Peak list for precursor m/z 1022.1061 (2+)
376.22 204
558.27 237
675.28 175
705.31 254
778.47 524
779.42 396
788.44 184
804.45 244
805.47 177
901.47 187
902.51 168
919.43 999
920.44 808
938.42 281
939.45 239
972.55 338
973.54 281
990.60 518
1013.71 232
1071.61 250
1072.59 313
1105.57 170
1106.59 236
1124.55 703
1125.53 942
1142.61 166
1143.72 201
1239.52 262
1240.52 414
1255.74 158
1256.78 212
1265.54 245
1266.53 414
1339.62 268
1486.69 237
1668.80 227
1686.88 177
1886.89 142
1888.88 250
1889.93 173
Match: (tmt)-QTSEILAVQNLLQK(tmt)
ID confidence: 0.90
Also possible: nothing close
Formula: C85[13C]8H161N21[15N]2O27 | Matched intensity: 13% | Measured neutral mass: 2042.198 Da | Order taken from the database: Q1-E4, A7-Q13
Labelled peaks:
376.22 y1+
675.28 b4+
788.44 b5+
901.47 b6+
972.55 y6+ or b7+
1071.61 y7+ or b8+
1142.61 y8+
1255.74 y9+

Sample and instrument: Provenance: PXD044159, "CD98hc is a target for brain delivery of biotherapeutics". The origin of the sample is Homo sapiens. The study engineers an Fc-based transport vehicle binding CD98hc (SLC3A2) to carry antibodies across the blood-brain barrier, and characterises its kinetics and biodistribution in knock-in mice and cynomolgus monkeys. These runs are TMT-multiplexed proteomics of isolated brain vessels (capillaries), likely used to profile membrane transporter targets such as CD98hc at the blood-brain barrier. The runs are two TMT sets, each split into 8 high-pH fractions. Digestion protease: trypsin. MS2 spectra: CID, acquired on Orbitrap Fusion. The fragment scans are low resolution (about ±0.5 m/z).